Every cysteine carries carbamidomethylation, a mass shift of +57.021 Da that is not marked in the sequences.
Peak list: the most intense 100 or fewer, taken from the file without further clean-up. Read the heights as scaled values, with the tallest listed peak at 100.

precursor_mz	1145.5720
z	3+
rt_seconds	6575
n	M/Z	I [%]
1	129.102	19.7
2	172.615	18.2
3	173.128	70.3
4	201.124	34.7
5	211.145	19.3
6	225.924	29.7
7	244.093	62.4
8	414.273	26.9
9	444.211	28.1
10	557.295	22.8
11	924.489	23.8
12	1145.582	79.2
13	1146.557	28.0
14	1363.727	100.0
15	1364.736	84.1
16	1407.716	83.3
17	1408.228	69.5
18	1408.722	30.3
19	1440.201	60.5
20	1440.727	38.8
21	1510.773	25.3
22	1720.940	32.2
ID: TVDQLPM[Oxidation]NVGDLHYDPLFPFGFGLTTEPVKA 0.60; else something unlisted 0.40
Neutral mass: 3433.694 Da
Interpreted peaks: 173.128 a2, 201.124 b2, 211.145 internal LP, 244.093 internal DQ, 414.273 y4, 444.211 b4, 557.295 b5, 1145.582 precursor^3+, 1363.727 y13, 1364.736 y13 13C, 1720.940 y16

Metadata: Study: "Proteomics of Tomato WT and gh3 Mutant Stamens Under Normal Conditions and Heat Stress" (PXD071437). The sample is from Solanum lycopersicum. Experimental condition: strain: Micro-Tom; material: stamens from 10 mm floral buds. Digested with trypsin. Spectrometer: Q Exactive.